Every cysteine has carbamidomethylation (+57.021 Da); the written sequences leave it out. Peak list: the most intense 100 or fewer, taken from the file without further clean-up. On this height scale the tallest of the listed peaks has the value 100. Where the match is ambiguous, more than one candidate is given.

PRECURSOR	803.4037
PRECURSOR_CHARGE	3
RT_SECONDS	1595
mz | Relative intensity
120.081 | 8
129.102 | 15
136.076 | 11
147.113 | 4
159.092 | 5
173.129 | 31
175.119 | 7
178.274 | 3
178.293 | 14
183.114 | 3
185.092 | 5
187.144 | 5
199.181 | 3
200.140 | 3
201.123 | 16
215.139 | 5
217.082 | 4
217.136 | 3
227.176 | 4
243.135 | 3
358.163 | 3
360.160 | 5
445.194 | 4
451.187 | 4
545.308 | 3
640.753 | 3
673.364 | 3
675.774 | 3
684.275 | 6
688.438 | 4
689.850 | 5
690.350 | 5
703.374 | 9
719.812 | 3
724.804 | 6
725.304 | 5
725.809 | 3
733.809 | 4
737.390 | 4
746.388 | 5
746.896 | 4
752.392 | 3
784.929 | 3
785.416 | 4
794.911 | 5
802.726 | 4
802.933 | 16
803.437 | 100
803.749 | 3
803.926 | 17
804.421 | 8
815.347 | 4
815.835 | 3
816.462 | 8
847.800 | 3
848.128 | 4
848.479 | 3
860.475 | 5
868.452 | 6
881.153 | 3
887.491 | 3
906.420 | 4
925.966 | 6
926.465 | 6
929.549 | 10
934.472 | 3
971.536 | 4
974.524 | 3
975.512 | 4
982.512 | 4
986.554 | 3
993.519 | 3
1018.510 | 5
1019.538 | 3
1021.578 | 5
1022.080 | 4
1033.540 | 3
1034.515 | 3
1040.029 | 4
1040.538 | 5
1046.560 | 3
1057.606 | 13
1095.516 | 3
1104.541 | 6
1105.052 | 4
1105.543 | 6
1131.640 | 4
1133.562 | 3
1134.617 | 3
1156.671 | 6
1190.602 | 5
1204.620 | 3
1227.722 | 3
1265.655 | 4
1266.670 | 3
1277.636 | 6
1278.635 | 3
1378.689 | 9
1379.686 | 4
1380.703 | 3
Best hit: SLEDIDMLLTSGSADGSLQKAEK
Assignment confidence: confident
Could also be: none found
Mods: none
Bonds covered: 14 of 22
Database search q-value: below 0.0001
From protein: Outer dynein arm-docking complex subunit 4 (Odad4, Q9D4B2)
Position in protein: 275-297
Species: Mus musculus
Measured neutral mass: 2407.189 Da
Residues the ladder does not order: S1-L2, M7-L8, G16-E22
Peak assignments: y1-H2O = 129.102, y1 = 147.113, a2 = 173.129, b2-H2O = 183.114, b2 = 201.123, LED internal = 358.163, IDM internal = 360.160, b4 = 445.194, y14^2 = 689.850, y14^2 M+1 = 690.350, y15-H2O^2 = 737.390, y15^2 = 746.388, y15^2 M+1 = 746.896, y8 = 860.475, y17^2 = 868.452, y18^2 = 925.966, y18^2 M+1 = 926.465, y9 = 975.512, y19^2 = 982.512, y20^2 = 1040.029, y20^2 M+1 = 1040.538, y10 = 1046.560, y21-H2O^2 = 1095.516, y21^2 = 1104.541, y21^2 M+1 = 1105.052, y11 = 1133.562, y12 = 1190.602, y13 = 1277.636, y13 M+1 = 1278.635, y14 = 1378.689, y14 M+1 = 1379.686

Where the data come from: Biological source: Mus musculus. Experimental condition: material: chromatoid body from testis; genotype: control (Smg6 floxed, Ngn3-Cre negative); extract: DDX4 immunoprecipitation (chromatoid body isolation). Digestion protease: trypsin. Instrument = LTQ Orbitrap Elite; fragmentation = HCD.